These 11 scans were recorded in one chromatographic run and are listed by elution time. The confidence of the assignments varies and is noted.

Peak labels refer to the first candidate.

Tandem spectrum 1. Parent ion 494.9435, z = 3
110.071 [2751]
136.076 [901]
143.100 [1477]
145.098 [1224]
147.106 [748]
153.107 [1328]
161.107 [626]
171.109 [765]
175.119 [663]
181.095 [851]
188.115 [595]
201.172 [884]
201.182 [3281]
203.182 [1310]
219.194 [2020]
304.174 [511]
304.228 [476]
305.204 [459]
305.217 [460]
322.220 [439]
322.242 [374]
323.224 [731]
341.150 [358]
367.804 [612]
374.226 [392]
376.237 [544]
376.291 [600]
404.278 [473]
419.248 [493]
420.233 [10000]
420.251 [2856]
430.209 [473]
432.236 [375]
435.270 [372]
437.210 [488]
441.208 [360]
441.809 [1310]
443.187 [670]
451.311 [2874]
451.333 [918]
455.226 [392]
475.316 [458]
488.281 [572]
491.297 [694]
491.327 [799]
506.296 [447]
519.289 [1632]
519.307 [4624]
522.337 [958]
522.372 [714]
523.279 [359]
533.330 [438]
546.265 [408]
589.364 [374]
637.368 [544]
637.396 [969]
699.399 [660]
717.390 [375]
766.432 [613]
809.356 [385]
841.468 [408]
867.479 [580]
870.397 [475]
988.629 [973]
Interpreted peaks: {"451.311": "y1", "766.432": "y4", "867.479": "y5", "420.233": "b1", "519.307": "b2", "699.399": "b4-H2O"}
Candidates, best first:
1) [+304.2054]-DVPTEDAK[+304.2054] (prob. 0.70)

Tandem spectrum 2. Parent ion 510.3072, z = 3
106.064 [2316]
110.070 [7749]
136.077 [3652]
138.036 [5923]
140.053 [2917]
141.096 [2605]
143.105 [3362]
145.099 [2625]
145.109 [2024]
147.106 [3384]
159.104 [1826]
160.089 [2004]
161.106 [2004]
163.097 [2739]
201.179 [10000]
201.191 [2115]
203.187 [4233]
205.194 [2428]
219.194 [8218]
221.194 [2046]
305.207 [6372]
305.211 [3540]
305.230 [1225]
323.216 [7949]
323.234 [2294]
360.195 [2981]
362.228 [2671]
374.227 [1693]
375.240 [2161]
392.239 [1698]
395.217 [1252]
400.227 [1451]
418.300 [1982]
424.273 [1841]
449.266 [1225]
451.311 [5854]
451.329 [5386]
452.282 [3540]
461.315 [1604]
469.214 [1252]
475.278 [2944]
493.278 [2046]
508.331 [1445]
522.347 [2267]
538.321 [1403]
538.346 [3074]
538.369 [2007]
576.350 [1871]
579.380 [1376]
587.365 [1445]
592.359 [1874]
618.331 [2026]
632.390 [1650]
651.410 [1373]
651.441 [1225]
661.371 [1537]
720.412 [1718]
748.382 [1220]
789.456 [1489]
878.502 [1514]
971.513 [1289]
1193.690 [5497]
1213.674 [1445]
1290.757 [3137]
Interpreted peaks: {"451.311": "y1", "538.346": "y2", "651.441": "y3", "392.239": "b1", "592.359": "b3", "720.412": "b4", "878.502": "b6", "475.278": "b2-H2O", "789.456": "b5-H2O", "305.211": "tag ion"}
Candidates, best first:
1) [+304.2054]-STVQSAISK[+304.2054] (prob. 0.80)

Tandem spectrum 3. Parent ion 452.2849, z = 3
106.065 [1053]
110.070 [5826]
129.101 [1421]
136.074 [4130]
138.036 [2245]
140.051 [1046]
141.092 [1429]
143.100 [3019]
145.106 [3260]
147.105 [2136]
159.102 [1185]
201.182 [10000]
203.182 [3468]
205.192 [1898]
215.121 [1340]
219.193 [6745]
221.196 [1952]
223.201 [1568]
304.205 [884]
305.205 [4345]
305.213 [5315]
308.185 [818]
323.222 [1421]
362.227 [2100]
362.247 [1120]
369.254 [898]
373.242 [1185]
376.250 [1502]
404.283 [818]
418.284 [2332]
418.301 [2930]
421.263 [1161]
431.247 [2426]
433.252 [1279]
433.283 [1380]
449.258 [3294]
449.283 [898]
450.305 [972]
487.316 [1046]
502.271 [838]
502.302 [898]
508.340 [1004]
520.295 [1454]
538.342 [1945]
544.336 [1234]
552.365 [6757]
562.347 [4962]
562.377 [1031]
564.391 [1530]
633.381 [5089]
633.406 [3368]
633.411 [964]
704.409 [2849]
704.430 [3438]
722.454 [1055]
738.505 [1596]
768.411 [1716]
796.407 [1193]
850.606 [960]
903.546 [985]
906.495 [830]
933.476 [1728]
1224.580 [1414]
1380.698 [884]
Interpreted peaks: {"552.365": "y2", "722.454": "y4", "362.227": "b1", "449.258": "b2", "562.347": "b3", "633.381": "b4", "704.430": "b5", "633.411": "y3-H2O", "431.247": "b2-H2O", "544.336": "b3-H2O", "421.263": "a2", "305.213": "tag ion"}
Candidates, best first:
1) [+304.2054]-GSLAAVTK[+304.2054] (prob. 0.90)
Molecular formula: C46[13C]14H107N15[15N]2O17

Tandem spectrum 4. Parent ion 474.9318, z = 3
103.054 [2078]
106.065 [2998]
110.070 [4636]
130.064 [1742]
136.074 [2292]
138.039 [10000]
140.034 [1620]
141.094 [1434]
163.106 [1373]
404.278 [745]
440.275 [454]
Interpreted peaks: no ion series assigned
Candidates, best first: not identified

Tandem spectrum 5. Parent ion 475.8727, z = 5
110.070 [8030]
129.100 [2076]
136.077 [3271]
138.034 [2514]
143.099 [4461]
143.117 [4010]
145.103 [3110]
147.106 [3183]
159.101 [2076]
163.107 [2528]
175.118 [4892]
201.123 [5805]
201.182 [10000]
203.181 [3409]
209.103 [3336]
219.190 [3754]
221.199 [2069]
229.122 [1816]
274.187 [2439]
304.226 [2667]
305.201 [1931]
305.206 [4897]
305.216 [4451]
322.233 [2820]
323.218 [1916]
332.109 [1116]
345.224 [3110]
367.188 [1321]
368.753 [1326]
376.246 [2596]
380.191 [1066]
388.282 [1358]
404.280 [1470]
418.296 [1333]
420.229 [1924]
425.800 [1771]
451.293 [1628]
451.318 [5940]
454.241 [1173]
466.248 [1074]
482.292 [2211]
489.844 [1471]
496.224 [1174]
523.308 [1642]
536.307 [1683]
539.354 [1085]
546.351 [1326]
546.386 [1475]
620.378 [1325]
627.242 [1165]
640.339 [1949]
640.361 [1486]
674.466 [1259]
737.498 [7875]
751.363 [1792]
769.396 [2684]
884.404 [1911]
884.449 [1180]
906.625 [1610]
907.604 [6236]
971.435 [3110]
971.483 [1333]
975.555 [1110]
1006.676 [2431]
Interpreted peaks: {"175.118": "y1", "274.187": "y2", "345.224": "y3", "482.292": "y4", "640.361": "y6", "769.396": "y7", "425.800": "b2^2", "907.604": "b3", "1006.676": "b4", "332.109": "internal SDE", "110.070": "Imm-H"}
Candidates, best first:
1) [+304.2054]-K[+304.2054]IGVAVDLSDESAHAVR (prob. 0.85)
Molecular formula: C89[13C]14H175N29[15N]2O32

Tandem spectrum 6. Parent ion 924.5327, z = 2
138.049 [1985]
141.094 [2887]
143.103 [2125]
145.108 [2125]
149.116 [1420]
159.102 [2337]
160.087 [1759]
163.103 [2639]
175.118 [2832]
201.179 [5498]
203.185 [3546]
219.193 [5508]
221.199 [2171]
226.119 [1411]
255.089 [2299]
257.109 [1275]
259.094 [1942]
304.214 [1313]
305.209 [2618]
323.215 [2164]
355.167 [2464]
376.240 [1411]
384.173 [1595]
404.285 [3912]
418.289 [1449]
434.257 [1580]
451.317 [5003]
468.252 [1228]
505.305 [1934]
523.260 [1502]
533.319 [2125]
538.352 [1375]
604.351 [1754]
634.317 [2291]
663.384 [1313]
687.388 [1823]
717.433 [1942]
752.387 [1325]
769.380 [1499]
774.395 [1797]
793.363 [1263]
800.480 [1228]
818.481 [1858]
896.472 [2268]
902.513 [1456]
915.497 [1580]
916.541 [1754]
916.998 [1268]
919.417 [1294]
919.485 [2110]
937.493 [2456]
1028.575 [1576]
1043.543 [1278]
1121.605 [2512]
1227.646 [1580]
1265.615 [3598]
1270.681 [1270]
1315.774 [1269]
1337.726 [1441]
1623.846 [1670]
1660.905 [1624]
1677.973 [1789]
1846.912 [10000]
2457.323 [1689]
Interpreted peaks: {"451.317": "y1", "404.285": "b1", "533.319": "b2", "604.351": "b3", "717.433": "b4", "818.481": "b5", "1121.605": "b8", "1227.646": "y8-NH3", "800.480": "b5-H2O", "305.209": "tag ion"}
Candidates, best first:
1) [+304.2054]-VEAITSTDYLK[+304.2054] (prob. 0.85)
Molecular formula: C69[13C]14H138N18[15N]2O26

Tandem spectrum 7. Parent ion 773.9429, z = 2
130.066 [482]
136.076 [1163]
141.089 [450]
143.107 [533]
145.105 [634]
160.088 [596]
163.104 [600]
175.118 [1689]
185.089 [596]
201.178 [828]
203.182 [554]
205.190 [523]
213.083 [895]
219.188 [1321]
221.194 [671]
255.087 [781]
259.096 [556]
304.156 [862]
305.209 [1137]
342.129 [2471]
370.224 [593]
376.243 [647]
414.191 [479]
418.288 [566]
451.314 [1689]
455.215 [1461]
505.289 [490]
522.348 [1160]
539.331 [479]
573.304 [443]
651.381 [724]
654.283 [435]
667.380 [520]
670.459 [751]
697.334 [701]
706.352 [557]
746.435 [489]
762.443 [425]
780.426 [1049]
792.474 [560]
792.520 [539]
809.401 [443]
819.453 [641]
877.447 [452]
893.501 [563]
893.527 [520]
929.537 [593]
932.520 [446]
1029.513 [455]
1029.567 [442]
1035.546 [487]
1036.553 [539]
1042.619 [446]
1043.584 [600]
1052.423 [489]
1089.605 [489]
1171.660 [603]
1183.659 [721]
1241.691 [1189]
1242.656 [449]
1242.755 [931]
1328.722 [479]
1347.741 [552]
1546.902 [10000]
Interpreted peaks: no ion series assigned
Candidates, best first: no confident match

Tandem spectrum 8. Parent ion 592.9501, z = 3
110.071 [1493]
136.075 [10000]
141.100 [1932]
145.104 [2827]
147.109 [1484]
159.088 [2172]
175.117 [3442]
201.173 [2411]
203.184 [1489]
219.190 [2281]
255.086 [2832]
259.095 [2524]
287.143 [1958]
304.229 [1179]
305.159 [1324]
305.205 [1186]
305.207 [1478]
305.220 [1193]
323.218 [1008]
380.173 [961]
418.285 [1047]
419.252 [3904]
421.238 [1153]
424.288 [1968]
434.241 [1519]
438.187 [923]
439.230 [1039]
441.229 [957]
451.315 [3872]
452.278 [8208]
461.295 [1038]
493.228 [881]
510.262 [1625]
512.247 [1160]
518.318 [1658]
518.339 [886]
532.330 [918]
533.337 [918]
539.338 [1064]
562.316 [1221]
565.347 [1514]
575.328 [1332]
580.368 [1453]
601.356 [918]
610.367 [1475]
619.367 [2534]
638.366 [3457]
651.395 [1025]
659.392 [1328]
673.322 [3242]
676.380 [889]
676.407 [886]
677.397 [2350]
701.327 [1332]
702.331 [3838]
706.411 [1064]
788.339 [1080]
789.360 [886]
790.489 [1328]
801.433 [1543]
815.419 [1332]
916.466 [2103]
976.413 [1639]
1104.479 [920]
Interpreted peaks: {"175.117": "y1", "673.322": "y5", "788.339": "y6", "976.413": "y8", "452.278": "b1", "638.366": "b2", "801.433": "b3", "305.159": "y2-NH3", "493.228": "y4-NH3", "424.288": "a1", "610.367": "a2", "136.075": "Imm-Y"}
Candidates, best first:
1) [+304.2054]-FWYSTDYGMFR (prob. 0.80)

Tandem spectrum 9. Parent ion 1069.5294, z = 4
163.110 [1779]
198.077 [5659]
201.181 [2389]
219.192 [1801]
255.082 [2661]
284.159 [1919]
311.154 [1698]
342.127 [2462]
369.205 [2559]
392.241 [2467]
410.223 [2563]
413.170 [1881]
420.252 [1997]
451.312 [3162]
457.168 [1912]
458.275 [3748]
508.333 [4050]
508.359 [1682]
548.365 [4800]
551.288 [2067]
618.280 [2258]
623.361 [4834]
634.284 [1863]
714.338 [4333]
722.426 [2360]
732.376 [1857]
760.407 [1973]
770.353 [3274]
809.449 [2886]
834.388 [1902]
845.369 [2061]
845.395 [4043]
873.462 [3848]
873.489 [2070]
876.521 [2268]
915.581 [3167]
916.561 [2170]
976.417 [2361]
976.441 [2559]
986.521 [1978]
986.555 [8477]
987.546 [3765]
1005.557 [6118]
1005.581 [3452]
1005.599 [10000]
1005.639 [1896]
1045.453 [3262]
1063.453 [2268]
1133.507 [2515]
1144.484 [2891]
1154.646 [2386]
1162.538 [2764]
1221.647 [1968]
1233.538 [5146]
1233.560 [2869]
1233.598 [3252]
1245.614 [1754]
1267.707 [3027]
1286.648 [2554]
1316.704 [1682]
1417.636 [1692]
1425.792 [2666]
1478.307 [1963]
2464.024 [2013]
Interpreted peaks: {"451.312": "y1", "508.333": "y2", "551.288": "b2", "714.338": "b3", "845.395": "b4", "976.417": "b5", "1063.453": "b6", "1162.538": "b7", "1233.560": "b8", "1045.453": "b6-H2O", "392.241": "a1"}
Candidates, best first:
1) [+304.2054]-DMYMMSVAPEDAPNQPEYVEIGIESGLPVSVNGK[+304.2054] (prob. 0.90)
Molecular formula: C173[13C]14H296N44[15N]2O61S3

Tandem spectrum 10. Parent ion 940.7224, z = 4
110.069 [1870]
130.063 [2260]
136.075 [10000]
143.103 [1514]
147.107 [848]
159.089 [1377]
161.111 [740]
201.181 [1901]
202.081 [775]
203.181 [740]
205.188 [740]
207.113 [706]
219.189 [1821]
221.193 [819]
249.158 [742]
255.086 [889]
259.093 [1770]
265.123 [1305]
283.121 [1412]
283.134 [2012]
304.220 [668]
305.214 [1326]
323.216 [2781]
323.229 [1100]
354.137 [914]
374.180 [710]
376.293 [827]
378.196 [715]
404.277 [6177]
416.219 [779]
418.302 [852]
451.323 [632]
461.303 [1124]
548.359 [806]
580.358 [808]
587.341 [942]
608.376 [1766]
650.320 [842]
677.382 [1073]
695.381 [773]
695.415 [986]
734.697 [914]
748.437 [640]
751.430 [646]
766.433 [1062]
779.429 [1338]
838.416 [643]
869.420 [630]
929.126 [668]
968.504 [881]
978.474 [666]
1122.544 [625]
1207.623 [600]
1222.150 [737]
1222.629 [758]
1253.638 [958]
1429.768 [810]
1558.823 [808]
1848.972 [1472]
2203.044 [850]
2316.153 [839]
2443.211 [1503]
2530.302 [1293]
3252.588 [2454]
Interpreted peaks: no ion series assigned
Candidates, best first: no peptide assigned

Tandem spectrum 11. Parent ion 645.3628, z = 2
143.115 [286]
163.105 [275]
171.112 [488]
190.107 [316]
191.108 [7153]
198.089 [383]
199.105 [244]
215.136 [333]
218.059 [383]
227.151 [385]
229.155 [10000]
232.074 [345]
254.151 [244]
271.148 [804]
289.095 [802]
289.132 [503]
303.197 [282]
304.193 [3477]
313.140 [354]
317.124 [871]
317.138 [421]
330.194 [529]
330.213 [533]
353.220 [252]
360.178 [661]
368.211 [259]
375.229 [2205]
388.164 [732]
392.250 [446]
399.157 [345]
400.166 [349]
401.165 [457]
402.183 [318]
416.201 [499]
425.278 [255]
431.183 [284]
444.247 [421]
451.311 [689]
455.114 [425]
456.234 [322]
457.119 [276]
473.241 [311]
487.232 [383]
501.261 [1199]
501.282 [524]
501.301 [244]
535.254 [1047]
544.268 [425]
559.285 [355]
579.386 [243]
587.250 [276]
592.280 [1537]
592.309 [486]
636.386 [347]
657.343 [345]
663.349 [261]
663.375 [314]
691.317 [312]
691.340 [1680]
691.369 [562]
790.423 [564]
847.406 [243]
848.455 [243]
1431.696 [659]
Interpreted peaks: no ion series assigned
Candidates, best first: not identified

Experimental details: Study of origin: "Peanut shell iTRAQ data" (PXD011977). The sample was sourced from Arachis hypogaea. Sample conditions: run type: fraction series; material: shell; extract: high-pH reversed-phase peptide fraction; itraq channels: mixed treatment conditions. For digestion, trypsin was used. Measured on TripleTOF 5600.